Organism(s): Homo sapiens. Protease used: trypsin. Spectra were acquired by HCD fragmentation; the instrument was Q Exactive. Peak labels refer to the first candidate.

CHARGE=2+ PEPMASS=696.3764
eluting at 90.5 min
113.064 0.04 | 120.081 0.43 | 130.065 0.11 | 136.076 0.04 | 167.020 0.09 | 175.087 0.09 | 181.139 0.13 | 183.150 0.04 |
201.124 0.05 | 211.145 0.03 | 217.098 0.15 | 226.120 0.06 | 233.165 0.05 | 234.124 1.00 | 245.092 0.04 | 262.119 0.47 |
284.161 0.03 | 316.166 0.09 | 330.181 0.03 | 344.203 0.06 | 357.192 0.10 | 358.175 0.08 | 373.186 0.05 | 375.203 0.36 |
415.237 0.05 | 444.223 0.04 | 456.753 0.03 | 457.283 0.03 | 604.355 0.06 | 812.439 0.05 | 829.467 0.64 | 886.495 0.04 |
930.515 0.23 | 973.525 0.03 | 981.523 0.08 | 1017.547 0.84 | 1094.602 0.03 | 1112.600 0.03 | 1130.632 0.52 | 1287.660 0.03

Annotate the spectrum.
120.081	Imm-F
136.076	Imm-Y
181.139	y1
201.124	internal-LS
226.120	internal-PQ
234.124	a2
245.092	b2-NH3
262.119	b2
344.203	y2
357.192	b3-H2O
358.175	b3-NH3
373.186	internal-PQF
375.203	b3
415.237	y6++
444.223	b4-H2O
456.753	y7-H2O++
457.283	y3
604.355	y4
812.439	y6-NH3
829.467	y6
930.515	y7
1017.547	y8
1130.632	y9

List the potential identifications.
NFLSTPQFLYR[Label:13C(6)]
Match confidence: 0.99

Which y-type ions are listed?
y1, y2, y3, y4, y6, y7, y8 and y9.

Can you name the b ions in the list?
b2 and b3.

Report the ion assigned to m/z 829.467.
The annotation at m/z 829.467 is y6, which stands for the last 6 residues (PQFLYR), charge 1+.

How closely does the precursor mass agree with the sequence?
The error is +3.0 ppm, given a calculated m/z of 696.3743.